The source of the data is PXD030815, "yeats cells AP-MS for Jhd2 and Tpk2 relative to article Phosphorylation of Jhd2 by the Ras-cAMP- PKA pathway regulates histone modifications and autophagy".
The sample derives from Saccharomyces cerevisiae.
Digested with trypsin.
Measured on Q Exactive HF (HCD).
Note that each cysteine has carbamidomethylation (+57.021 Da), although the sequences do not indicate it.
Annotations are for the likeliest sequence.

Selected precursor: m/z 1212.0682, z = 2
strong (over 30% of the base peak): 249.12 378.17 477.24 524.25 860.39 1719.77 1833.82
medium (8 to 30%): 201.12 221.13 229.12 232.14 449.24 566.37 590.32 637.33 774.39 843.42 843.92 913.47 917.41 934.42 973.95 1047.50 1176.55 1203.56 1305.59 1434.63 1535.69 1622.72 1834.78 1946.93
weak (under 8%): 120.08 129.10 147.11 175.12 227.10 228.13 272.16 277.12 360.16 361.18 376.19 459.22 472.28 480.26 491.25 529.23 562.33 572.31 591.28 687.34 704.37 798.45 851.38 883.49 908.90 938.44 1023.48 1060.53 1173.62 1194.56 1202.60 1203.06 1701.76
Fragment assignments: 1719.77 y14; 378.17 b3; 477.24 b4; 860.39 y14(2+); 1833.82 y15; 249.12 b2; 524.25 y4; 934.42 y7; 917.41 y15(2+); 221.13 a2; 1305.59 y10; 590.32 b5; 1622.72 y13; 774.39 y6; 1434.63 y11; 1047.50 y8; 1176.55 y9; 637.33 y5; 449.24 a4; 1203.56 prec-17(2+); 232.14 y2; 1535.69 y12; 201.12 int. EV-28; 973.95 y16(2+); 229.12 int. EV; 459.22 b4-18; 851.38 y14-18(2+); 175.12 y1; 361.18 y3; 1203.06 prec-18(2+); 360.16 b3-18; 376.19 int. FEV; 704.37 b6; 120.08 immonium F; 1701.76 y14-18; 572.31 b5-18; 687.34 b6-17; 1023.48 y17(2+); 228.13 int. IN; 562.33 a5; 277.12 int. FE; 908.90 y15-17(2+)
ID: TFEVINPSTEEEICHIYEGR (0.99)
Modifications: only the fixed ones
Precursor mass error: +4.4 ppm
Share of listed intensity explained: 80%
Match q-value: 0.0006
Protein: Potassium-activated aldehyde dehydrogenase, mitochondrial (ALD4, P46367)
Order not fixed by the main ion series: T1-F2